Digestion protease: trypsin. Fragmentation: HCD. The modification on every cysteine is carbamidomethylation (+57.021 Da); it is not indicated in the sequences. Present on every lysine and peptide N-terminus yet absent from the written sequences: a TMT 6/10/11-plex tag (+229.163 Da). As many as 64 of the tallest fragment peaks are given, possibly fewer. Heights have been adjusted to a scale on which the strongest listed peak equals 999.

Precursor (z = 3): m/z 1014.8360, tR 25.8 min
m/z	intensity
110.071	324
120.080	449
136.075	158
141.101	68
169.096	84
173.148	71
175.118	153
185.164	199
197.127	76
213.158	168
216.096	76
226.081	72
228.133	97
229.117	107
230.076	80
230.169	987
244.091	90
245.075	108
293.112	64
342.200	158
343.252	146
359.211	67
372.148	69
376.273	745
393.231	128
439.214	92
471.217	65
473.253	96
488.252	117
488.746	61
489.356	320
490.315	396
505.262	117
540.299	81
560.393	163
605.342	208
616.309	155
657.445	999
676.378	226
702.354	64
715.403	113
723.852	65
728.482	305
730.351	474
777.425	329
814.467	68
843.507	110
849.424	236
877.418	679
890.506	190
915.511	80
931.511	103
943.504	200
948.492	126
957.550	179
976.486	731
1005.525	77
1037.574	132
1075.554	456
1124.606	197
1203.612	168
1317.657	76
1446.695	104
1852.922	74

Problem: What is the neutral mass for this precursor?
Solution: 3041.486 Da [(m/z − 1.00728) × 3].

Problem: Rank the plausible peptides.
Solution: EEQNFVVQNEINNMSFLTADNK
Match probability: 0.99

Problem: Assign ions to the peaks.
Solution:
ion	m/z
y1 +K	376.273
y2 +N	490.315
y3 +D	605.342
y4 +A	676.378
y5 +T	777.425
y6 +L	890.506
y7 +F	1037.574
y8 +S	1124.606
b1 +E	359.211
b2 +E	488.252
b3 +Q	616.309
b4 +N	730.351
b5 +F	877.418
b6 +V	976.486
b7 +V	1075.554
b8 +Q	1203.612
b9 +N	1317.657
b10 +E	1446.695
a4	702.354
a5	849.424
a6	948.492
int. NE-CO	216.096
int. NE-H2O	226.081
int. VQ	228.133
int. DN	230.076
int. NE	244.091
int. EQN	372.148
int. VQNE	471.217
imm F	120.080
intact tag	230.169

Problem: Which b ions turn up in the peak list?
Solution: b1, b2, b3, b4, b5, b6, b7, b8, b9 and b10.